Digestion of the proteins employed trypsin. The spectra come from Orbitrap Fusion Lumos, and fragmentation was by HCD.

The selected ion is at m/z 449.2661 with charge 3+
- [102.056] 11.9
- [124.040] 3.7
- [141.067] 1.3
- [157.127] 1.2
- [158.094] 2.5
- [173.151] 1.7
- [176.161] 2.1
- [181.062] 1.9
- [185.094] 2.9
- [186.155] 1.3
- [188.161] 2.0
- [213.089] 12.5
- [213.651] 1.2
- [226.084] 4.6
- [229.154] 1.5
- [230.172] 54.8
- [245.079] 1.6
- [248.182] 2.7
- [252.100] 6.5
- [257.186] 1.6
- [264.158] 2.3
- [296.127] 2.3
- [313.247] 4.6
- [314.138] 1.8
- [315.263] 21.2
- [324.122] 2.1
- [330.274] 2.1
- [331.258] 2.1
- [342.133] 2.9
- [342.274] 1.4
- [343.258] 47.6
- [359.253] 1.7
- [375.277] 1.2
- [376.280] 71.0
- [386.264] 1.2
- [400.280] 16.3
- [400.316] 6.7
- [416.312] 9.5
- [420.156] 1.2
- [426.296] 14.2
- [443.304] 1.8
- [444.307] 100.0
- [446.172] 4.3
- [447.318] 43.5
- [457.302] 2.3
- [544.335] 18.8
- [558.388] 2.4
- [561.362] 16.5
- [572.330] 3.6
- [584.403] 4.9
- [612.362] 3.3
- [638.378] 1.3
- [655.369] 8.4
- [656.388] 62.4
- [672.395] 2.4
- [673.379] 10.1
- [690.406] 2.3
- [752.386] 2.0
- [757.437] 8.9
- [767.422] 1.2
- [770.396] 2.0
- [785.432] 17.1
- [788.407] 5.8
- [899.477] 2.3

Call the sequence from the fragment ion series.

Taking the precursor at m/z 449.2661 with its charge of 3+, we get a neutral mass of 1344.776 Da.

y series from the C-terminal end, starting value H2O + H+ (19.018):
y1 376.280: +357.262 = K(+229.16)
y2 447.318: +71.038 = A
y3 561.362: +114.044 = N
y4 690.406: +129.044 = E
End of the y ladder to MH+: 655.38 = an unread stretch

b series, read from the N-terminus, beginning at a proton (1.007):
b1 343.258: +342.251 = L/I with the terminal +229.16
b2 444.307: +101.049 = T
b4 656.388: +212.081 = tentatively D + P, order unknown
b5 785.432: +129.044 = E
b6 899.477: +114.045 = N
What is left from the last b ion to MH+ less water: 428.30 = tentatively A + K(+229.16), order unknown

From these steps alone: [TMT6plex]-LT<212.081>ENAK[TMT6plex]. Read L as L or I.

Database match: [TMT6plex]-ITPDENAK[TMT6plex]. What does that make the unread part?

PD accounts for the 212.081 gap (calc. 212.080).
Total: 1344.765 Da calculated, 1344.776 Da from the precursor.

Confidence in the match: confident
Fragment ions: 376.280 -> y1, 447.318 -> y2, 561.362 -> y3, 690.406 -> y4, 343.258 -> b1, 444.307 -> b2, 656.388 -> b4, 785.432 -> b5, 899.477 -> b6, 359.253 -> y1-NH3, 544.335 -> y3-NH3, 672.395 -> y4-H2O, 673.379 -> y4-NH3, 788.407 -> y5-NH3, 426.296 -> b2-H2O, 638.378 -> b4-H2O, 767.422 -> b5-H2O, 315.263 -> a1, 416.312 -> a2, 757.437 -> a5, 185.094 -> PD-CO internal, 213.089 -> PD internal, 245.079 -> DE internal, 296.127 -> TPD-H2O internal, 314.138 -> TPD internal, 324.122 -> PDE-H2O internal, 342.133 -> PDE internal, 102.056 -> Imm-E, 230.172 -> tag ion